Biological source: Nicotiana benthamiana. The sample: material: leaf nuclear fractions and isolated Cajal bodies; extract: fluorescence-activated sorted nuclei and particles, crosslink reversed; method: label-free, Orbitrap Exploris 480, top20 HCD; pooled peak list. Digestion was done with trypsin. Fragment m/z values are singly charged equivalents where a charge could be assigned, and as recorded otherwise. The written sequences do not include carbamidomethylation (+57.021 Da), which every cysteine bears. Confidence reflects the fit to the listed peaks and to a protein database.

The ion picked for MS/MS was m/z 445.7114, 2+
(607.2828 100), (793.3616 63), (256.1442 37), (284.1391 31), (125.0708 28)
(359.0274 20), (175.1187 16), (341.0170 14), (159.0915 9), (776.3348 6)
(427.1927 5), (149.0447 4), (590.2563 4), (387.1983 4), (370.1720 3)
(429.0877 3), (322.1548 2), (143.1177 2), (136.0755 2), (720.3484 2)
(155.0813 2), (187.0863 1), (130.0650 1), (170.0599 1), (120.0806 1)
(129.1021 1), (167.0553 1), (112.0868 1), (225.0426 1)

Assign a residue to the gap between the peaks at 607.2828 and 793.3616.
The two peaks differ by 186.0788; this matches tryptophan (W), residue mass 186.0793.

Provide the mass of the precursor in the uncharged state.
First m/z − 1.00728, then × 2: 889.408 Da.

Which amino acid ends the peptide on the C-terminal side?
Arginine, R.

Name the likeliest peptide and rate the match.
1) PWYGPDR [strong]

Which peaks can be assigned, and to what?
* 112.09 = R-NH3 immonium
* 136.08 = Y immonium
* 155.08 = internal GP
* 159.09 = W immonium
* 175.12 = y1+
* 256.14 = a2+
* 284.14 = b2+
* 370.17 = y3-NH3+
* 387.20 = y3+
* 427.19 = y4-NH3+
* 590.26 = y5-NH3+
* 607.28 = y5+
* 776.33 = y6-NH3+
* 793.36 = y6+

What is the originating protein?
Chlorophyll a-b binding protein 21, chloroplastic (CAB21, P27493, Nicotiana tabacum), residues 48 to 54; it is shared, with other genes numbering 40.

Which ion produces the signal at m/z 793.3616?
The signal at m/z 793.3616 corresponds to y6+, namely the last 6 residues (WYGPDR), charge 1+.

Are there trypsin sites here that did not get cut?
Zero missed sites.